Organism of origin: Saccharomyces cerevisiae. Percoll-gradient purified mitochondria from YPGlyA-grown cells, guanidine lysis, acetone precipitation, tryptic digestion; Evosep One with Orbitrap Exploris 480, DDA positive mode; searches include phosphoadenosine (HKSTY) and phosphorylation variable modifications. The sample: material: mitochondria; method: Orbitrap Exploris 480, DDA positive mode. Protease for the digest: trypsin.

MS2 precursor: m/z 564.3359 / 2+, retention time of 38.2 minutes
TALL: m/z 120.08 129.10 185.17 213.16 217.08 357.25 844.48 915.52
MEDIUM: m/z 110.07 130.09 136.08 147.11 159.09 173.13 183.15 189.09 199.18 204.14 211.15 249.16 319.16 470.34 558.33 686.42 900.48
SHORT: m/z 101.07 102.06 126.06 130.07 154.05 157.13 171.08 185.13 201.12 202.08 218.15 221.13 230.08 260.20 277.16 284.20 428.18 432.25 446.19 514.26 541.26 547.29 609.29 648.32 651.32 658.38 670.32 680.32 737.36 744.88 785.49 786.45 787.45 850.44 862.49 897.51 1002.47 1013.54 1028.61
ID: VLAGTTDIPLK (prob. 0.99)
Modifications: none; Chemical formula: C51H90N12O16; Calculated monoisotopic mass: 1126.6598 Da; Matched intensity: 59%; Bond coverage: 8 of 10; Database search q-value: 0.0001; Protein match: Glycerol-3-phosphate dehydrogenase, mitochondrial (GUT2, P32191); Residues: 368-378; Species: Saccharomyces cerevisiae; Measured neutral mass: 1126.657 Da; Stretches of unproven order: T5-D7
Marked peaks: y1-H2O at 129.10 | y1-NH3 at 130.09 | y1 at 147.11 | int LA-CO at 157.13 | int IP-CO at 183.15 | int LA at 185.13 | a2 at 185.17 | int TD-CO at 189.09 | int IP at 211.15 | b2 at 213.16 | int TD at 217.08 | y2 at 260.20 | b3 at 284.20 | y3 at 357.25 | y4 at 470.34 | y7 at 787.45 | y8 at 844.48 | y9-H2O at 897.51 | y9 at 915.52 | y10 at 1028.61